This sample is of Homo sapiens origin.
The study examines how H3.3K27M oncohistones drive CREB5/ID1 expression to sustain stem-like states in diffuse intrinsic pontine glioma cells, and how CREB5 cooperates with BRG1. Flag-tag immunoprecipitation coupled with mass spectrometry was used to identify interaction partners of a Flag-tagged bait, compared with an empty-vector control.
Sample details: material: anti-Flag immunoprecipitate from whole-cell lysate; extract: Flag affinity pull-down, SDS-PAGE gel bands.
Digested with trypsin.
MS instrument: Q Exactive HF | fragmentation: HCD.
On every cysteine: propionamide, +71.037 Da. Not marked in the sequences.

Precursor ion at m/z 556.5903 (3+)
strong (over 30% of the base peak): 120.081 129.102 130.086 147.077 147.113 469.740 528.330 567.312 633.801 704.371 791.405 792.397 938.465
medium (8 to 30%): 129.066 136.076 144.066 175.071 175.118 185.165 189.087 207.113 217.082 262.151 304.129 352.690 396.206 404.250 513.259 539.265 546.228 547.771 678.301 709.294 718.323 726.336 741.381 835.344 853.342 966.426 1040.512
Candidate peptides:
* DTNAPESFKDTAESR | fairly confident
PTMs: none
Monoisotopic mass: 1666.7435 Da
Error: +3.4 ppm
Explained intensity: 24%
Backbone bonds with an ion: 6 of 14
From protein: Thyroid receptor-interacting protein 11 (TRIP11, Q15643)
Residues: 1898-1912
Organism: Homo sapiens
Order taken from the database: D1-T2, N3-A4, P5-E6, S7-K9, D10-E13
Ions assigned: [(175.118, "y1"), (262.151, "y2"), (678.301, "y6"), (1040.512, "y9"), (633.801, "y11²⁺"), (726.336, "y13²⁺"), (217.082, "b2"), (189.087, "a2"), (120.081, "imm F")]